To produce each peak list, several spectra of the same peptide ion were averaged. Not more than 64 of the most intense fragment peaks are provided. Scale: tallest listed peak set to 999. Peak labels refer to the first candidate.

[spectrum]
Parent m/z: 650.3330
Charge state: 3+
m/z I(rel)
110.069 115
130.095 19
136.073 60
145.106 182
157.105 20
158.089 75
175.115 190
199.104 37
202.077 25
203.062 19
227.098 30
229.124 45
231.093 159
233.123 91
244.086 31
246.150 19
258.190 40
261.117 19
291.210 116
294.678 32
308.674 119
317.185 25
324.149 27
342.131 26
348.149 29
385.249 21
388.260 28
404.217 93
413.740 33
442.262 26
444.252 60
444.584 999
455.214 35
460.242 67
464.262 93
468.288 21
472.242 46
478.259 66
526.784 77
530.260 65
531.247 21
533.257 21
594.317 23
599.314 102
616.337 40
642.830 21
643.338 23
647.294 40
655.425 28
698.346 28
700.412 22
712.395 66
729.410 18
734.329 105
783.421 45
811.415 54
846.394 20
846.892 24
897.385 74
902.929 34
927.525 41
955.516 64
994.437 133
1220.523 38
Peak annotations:
  175.12 y1 +R
  246.15 y2 +A
  317.19 y3 +A
  404.22 y4 +S
  533.26 y5 +E
  647.29 y6 +N
  324.15 y6^2+
  734.33 y7 +S
  897.39 y8 +Y
  994.44 y9 +P
  1220.52 y11 +PE
  846.39 y15^2+
  258.19 b1 +(itraq4)-L
  460.24 b3 +SD
  616.34 b4 +R
  308.67 b4^2+
  729.41 b5 +L
  413.74 b6^2+ +P
  955.52 b7 +E
  478.26 b7^2+
  526.78 b8^2+ +P
  157.11 y1-H2O
  158.09 y1-NH3
  229.12 y2-NH3
  599.31 b4-NH3
  712.40 b5-NH3
  642.83 b10-H2O^2+
  927.53 a7
  348.15 int(PYS)
  472.24 int(SDRL)
  136.07 Y immonium
  145.11 whole tag
  643.34 b10-H2O^2+ iso1
  846.89 y15^2+ iso1
Candidate: (itraq4)-LSDRLPEPYSNESAAR, 99%
Modified residues: an iTRAQ 4-plex tag on the N-terminus
Formula: C80[13C]3H133N24[15N]O29
Share of listed intensity explained: 47%
Bond coverage: 14 of 15
Protein: Cytochrome c1 2, heme protein, mitochondrial (CYC1-2, Q9FKS5)
Order not shown by the fragments: S2-D3

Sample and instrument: This sample is of Arabidopsis thaliana origin. The method of fragmentation was HCD.